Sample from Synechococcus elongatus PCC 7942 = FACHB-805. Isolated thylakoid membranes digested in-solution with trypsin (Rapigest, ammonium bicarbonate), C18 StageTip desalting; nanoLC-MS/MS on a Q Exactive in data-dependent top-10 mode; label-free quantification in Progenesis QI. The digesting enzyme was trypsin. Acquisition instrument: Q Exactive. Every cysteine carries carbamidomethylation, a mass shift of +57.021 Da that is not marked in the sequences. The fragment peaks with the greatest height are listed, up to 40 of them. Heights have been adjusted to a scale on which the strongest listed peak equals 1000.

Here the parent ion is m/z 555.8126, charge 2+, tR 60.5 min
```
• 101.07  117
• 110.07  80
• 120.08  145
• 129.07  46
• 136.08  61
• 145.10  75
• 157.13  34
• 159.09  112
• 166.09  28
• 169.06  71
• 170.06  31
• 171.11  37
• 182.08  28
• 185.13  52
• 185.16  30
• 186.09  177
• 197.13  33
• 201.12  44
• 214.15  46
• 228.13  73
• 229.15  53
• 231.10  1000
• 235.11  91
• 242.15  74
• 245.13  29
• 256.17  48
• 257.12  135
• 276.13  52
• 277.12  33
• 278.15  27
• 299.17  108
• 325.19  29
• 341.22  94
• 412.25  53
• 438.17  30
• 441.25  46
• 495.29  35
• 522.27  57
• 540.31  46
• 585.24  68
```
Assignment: GQALAVQLVPD
ID confidence: very high, 99%
Competing matches: n/a
PTMs: none
Chemical formula: C49H83N13O16
Theoretical neutral mass: 1109.6081 Da
Matched intensity: 65%
Neutral mass: 1109.611 Da
Matched peaks:
m/z 101.07: immonium Q
m/z 157.13: internal AL-CO
m/z 169.06: b2-NH3
m/z 171.11: internal AV
m/z 185.13: internal AL
m/z 186.09: b2
m/z 197.13: internal VP
m/z 214.15: internal QL-CO
m/z 228.13: internal VQ
m/z 231.10: y2
m/z 242.15: internal QL
m/z 256.17: internal ALA
m/z 257.12: b3
m/z 299.17: internal AVQ
m/z 341.22: internal VQL
m/z 412.25: internal LAVQ
m/z 441.25: b5
m/z 540.31: b6